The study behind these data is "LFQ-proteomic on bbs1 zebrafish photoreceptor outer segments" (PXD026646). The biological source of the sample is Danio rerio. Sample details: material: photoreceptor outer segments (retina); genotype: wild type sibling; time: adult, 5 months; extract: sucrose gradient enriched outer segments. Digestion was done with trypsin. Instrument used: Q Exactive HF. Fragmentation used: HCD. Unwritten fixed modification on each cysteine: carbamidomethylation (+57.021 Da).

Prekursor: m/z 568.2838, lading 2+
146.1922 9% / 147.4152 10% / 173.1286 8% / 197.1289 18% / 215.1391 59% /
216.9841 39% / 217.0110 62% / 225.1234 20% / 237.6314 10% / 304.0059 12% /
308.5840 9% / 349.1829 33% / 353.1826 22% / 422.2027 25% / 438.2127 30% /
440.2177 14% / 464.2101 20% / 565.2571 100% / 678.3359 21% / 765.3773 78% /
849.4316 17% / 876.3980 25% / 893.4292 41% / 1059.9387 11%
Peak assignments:
215.1391: a2
225.1234: b2-18
349.1829: y3
353.1826: b3-18
438.2127: y8-18^2
440.2177: b4-18
464.2101: y4
565.2571: y5
678.3359: y6
765.3773: y7
876.3980: y8-17
893.4292: y8
Rank 1: EIQSITDSSR 99%
PTMs: none; Elemental formula: C45H78N14O20; Mass error: +1.2 ppm; Share of listed intensity explained: 67%; Cleavages seen: 6 of 9; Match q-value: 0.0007; From protein: Solute carrier family 12 member 5 isoform X1 (slc12a5a, A0AC58JWE2); Position in protein: 951-960; Precursor neutral mass: 1134.553 Da; Order not shown by the fragments: E1-I2, S8-R10